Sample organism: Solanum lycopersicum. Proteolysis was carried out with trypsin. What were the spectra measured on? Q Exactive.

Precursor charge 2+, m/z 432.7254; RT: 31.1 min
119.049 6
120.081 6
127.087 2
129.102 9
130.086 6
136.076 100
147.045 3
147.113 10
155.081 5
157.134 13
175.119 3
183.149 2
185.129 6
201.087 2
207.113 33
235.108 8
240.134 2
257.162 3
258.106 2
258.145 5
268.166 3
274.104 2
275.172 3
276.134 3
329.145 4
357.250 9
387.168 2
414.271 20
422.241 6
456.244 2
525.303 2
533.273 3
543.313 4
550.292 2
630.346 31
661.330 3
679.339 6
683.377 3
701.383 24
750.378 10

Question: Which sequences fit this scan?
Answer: YASEGPLK 99%

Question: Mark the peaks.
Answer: y1 147.11 | y3 357.25 | y4 414.27 | y5 543.31 | y6 630.35 | y7 701.38 | b2 235.11 | y1-H2O 129.10 | y1-NH3 130.09 | y5-H2O 525.30 | y7-H2O 683.38 | a2 207.11 | GP-CO internal 127.09 | GP internal 155.08 | GPL internal 268.17 | SEG internal 274.10 | imm Y 136.08

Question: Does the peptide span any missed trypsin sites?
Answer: It has none.

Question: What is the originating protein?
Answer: Glyceraldehyde-3-phosphate dehydrogenase, cytosolic (A0A3Q7IB19), residues 852 to 859.

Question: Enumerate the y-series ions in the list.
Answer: y1, y3, y4, y5, y6 and y7.